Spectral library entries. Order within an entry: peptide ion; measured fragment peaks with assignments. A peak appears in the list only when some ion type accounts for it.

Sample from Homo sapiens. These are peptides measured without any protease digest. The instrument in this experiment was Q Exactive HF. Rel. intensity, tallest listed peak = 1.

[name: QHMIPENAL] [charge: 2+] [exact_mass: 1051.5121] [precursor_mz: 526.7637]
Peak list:
86.097 Th / 1.00 (imm L/I),
87.056 Th / 0.54 (imm N),
104.053 Th / 0.15 (imm M),
110.072 Th / 0.17 (imm H),
132.102 Th / 0.52 (y1),
199.108 Th / 0.15 (internal PE-CO),
203.139 Th / 0.25 (y2),
227.104 Th / 0.26 (internal PE),
248.115 Th / 0.18 (b2-H2O),
249.098 Th / 0.46 (b2-NH3),
266.125 Th / 0.18 (b2),
341.146 Th / 0.40 (internal PEN),
379.153 Th / 0.17 (b3-H2O),
380.138 Th / 0.37 (b3-NH3),
397.165 Th / 0.55 (b3),
492.240 Th / 0.39 (b4-H2O),
493.221 Th / 0.27 (b4-NH3),
510.250 Th / 0.66 (b4),
543.279 Th / 0.19 (y5),
736.348 Th / 0.20 (b6)
END
Posterior probability: 99%